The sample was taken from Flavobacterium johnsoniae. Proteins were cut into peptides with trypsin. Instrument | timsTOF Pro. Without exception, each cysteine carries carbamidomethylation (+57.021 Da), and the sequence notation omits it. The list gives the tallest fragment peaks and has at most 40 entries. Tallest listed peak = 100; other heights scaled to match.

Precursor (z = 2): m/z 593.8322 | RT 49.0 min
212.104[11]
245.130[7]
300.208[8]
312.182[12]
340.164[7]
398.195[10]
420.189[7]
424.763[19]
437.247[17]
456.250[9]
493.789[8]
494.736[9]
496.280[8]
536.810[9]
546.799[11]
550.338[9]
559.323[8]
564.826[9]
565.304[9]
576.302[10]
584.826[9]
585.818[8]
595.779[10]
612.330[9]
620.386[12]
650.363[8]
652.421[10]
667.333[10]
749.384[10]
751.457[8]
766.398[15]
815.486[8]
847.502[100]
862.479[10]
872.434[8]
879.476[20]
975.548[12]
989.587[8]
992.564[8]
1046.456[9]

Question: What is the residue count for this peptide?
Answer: 10 residues.

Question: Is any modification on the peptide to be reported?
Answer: Nope.

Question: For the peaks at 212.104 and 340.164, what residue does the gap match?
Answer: The spacing of 128.060 matches glutamine (Q), whose residue mass is 128.059.

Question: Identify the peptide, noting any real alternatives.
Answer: NPQPSIIYVR
Confidence in the match: confident
Other candidates: none found

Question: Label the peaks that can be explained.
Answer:
* 437.247 = y3
* 550.338 = y4
* 847.502 = y7
* 975.548 = y8
* 536.810 = y9++
* 212.104 = b2
* 340.164 = b3
* 420.189 = b4-NH3
* 584.826 = parent-H2O++

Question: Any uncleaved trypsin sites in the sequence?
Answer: Missed sites: 0.

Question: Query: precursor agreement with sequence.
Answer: The expected m/z is 593.8326, making the error -0.6 ppm.